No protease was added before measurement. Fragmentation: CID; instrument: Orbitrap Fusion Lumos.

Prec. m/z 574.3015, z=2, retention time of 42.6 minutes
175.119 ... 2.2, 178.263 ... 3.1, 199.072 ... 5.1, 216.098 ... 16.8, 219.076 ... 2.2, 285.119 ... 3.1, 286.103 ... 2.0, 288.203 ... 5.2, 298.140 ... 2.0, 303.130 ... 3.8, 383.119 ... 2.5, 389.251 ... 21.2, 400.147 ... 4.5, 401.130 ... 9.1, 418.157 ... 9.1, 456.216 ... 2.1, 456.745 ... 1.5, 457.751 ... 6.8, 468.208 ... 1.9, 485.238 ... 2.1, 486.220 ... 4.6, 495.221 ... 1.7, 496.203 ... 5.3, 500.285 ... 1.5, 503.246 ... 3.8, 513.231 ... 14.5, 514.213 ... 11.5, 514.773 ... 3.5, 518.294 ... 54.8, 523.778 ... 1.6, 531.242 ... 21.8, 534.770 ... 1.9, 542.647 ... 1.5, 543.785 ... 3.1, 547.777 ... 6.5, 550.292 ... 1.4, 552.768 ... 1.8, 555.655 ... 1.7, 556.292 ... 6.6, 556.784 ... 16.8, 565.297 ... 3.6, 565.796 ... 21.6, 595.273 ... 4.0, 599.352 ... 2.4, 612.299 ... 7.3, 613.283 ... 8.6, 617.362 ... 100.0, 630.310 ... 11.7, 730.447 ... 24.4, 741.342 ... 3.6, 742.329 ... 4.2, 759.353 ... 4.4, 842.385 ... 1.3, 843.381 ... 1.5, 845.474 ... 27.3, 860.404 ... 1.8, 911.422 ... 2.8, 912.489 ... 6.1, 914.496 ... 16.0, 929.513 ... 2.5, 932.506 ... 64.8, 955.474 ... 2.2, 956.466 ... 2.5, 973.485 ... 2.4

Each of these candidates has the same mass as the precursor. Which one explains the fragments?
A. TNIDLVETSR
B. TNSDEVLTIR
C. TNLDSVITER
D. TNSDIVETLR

D
Matched b and y fragment ions: 5 for A, 13 for B, 9 for C and 17 for D.

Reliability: 99%
Identified fragments: 175.119 = y(1) +R, 288.203 = y(2) +L, 389.251 = y(3) +T, 518.294 = y(4) +E, 617.362 = y(5) +V, 730.447 = y(6) +I, 845.474 = y(7) +D, 932.506 = y(8) +S, 523.778 = y(9)(2+) +N, 216.098 = b(2) +TN, 303.130 = b(3) +S, 418.157 = b(4) +D, 531.242 = b(5) +I, 630.310 = b(6) +V, 759.353 = b(7) +E, 860.404 = b(8) +T, 973.485 = b(9) +L, 500.285 = y(4)-18, 599.352 = y(5)-18, 914.496 = y(8)-18, 457.751 = y(8)-18(2+), 514.773 = y(9)-18(2+), 199.072 = b(2)-17, 285.119 = b(3)-18, 286.103 = b(3)-17, 400.147 = b(4)-18, 401.130 = b(4)-17, 513.231 = b(5)-18, 514.213 = b(5)-17, 612.299 = b(6)-18, 613.283 = b(6)-17, 741.342 = b(7)-18, 742.329 = b(7)-17, 842.385 = b(8)-18, 843.381 = b(8)-17, 955.474 = b(9)-18, 956.466 = b(9)-17, 503.246 = a(5), 565.297 = parent-18(2+)